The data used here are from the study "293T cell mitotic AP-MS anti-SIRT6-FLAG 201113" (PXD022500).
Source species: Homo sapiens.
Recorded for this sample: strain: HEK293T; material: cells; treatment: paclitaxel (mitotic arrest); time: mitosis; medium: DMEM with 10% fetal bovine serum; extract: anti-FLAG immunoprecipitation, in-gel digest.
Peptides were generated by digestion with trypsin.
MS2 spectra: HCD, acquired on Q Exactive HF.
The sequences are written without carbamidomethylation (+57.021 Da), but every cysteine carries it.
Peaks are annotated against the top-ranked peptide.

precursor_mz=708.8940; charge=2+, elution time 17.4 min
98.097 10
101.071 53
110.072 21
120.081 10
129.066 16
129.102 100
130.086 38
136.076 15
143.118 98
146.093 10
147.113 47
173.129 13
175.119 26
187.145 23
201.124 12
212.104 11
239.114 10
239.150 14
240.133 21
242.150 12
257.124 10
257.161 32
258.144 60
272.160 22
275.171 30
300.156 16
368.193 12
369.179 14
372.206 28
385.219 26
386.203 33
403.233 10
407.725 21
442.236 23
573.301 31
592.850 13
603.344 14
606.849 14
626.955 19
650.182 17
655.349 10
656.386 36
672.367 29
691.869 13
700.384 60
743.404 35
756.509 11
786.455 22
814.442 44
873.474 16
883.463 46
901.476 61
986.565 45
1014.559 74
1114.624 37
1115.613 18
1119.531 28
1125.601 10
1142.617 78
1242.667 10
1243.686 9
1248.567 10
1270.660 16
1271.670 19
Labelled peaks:
m/z 129.102: y1-H2O
m/z 1142.617: b11
m/z 1014.559: b10
m/z 901.476: b9
m/z 258.144: y2-NH3
m/z 700.384: precursor-NH3++
m/z 101.071: imm. Q
m/z 147.113: y1
m/z 883.463: b9-H2O
m/z 986.565: a10
m/z 814.442: b8
m/z 130.086: y1-NH3
m/z 1114.624: a11
m/z 743.404: b7
m/z 386.203: y3-NH3
m/z 257.161: y2-H2O
m/z 573.301: b5
m/z 275.171: y2
m/z 672.367: b6
m/z 372.206: b7++
m/z 385.219: y3-H2O
m/z 442.236: b9-H2O++
m/z 272.160: int. ASL
m/z 407.725: b8++
m/z 300.156: int. EVA
m/z 873.474: a9
m/z 239.150: b2-NH3
m/z 603.344: y5
m/z 173.129: int. VT-CO
m/z 201.124: int. VT
m/z 242.150: int. LQ
m/z 403.233: y3
m/z 1242.667: y12-H2O
m/z 257.124: int. QQ
Likeliest peptide: RVTSEVAASLQQK
Conf.: 0.99
Mods: none
Chemical formula: C59H105N19O21
Monoisotopic mass: 1415.7732 Da
Matched intensity: 68%
Bonds covered: 8 of 12
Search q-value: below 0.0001
Source protein: G patch domain-containing protein 2-like (GPATCH2L, Q9NWQ4)
Residues: 134-146
Taxon: Homo sapiens
Residues the ladder does not order: R1-E5